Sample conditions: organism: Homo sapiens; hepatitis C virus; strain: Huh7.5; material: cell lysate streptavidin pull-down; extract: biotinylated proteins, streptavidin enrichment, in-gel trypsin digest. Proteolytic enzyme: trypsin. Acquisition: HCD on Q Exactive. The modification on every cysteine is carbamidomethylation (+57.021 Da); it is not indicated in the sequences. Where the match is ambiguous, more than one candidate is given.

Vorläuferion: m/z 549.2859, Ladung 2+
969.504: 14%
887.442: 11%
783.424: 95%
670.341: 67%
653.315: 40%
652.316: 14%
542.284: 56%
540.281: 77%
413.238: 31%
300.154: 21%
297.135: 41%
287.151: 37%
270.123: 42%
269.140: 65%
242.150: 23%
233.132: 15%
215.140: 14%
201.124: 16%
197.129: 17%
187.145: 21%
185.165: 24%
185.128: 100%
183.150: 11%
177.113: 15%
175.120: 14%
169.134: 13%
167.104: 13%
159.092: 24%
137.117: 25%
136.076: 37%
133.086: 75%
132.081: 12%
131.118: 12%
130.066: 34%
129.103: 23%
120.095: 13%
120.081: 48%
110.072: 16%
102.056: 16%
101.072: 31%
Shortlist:
#1 QWLQEIDR[Label:13C(6)15N(4)]: 0.99
Monoisotopic mass: 1096.5541 Da; Share of listed intensity explained: 53%; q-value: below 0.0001; Precursor neutral mass: 1096.557 Da; Residues whose order the peaks leave open: none
Assignments:
969.504: 14% "y7"
887.442: 11% "?"
783.424: 95% "y6"
670.341: 67% "y5"
653.315: 40% "y5-NH3"
652.316: 14% "?"
542.284: 56% "y4"
540.281: 77% "precursor-H2O 2+"
413.238: 31% "y3"
300.154: 21% "y2"
297.135: 41% "b2-H2O"
287.151: 37% "a2"
270.123: 42% "?"
269.140: 65% "?"
242.150: 23% "internal LQ"
233.132: 15% "?"
215.140: 14% "?"
201.124: 16% "?"
197.129: 17% "?"
187.145: 21% "?"
185.165: 24% "?"
185.128: 100% "y1"
183.150: 11% "?"
177.113: 15% "?"
175.120: 14% "?"
169.134: 13% "?"
167.104: 13% "?"
159.092: 24% "immonium W"
137.117: 25% "?"
136.076: 37% "?"
133.086: 75% "?"
132.081: 12% "?"
131.118: 12% "?"
130.066: 34% "?"
129.103: 23% "?"
120.095: 13% "?"
120.081: 48% "?"
110.072: 16% "?"
102.056: 16% "immonium E"
101.072: 31% "a1"